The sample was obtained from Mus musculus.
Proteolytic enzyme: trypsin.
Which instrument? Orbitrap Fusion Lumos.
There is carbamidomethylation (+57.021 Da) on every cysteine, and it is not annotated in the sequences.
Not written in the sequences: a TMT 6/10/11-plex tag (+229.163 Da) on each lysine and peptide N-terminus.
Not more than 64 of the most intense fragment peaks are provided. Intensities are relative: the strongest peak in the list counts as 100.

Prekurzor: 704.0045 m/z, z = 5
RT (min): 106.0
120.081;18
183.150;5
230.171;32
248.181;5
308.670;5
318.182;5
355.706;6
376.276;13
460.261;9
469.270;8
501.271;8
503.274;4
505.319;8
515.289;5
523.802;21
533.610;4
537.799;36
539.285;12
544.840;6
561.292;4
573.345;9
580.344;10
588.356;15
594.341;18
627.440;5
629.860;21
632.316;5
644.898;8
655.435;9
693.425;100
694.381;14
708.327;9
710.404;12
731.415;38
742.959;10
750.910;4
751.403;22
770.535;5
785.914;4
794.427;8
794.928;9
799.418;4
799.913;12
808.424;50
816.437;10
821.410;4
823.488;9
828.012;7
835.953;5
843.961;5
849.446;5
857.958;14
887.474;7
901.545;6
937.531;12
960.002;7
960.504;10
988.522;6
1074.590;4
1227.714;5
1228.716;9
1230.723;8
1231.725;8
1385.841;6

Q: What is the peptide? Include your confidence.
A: TELHLNHLAENNVFGIVPLSKPEEK - very strong, 99%

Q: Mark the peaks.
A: 120.081 (imm F); 230.171 (cleaved tag); 318.182 (int. FGI); 355.706 (b4++); 376.276 (y1); 460.261 (b2); 469.270 (b6++); 501.271 (b11+++); 505.319 (y2); 537.799 (b7++); 539.285 (b12+++); 544.840 (y5++); 573.345 (b3); 588.356 (y6++); 594.341 (b8++); 629.860 (b9++); 644.898 (y7++); 655.435 (int. PLSK); 693.425 (y8++); 694.381 (b10++); 710.404 (b4); 731.415 (y4); 742.959 (y9++); 751.403 (b11++); 799.418 (b12-H2O++); 799.913 (b12-NH3++); 808.424 (b12++); 823.488 (b5); 828.012 (y11++); 849.446 (b13-NH3++); 857.958 (b13++); 901.545 (y12++); 937.531 (b6); 960.002 (b15++); 960.504 (b15++ iso1); 1074.590 (b7); 1385.841 (y8)
Likely interfering peptide: AVCM(ox)LSNTTAIAEAWAR/3 at m/z 704.03, with 503.274 (y4); 632.316 (y5); 816.437 (y7); 887.474 (y8); 988.522 (y9)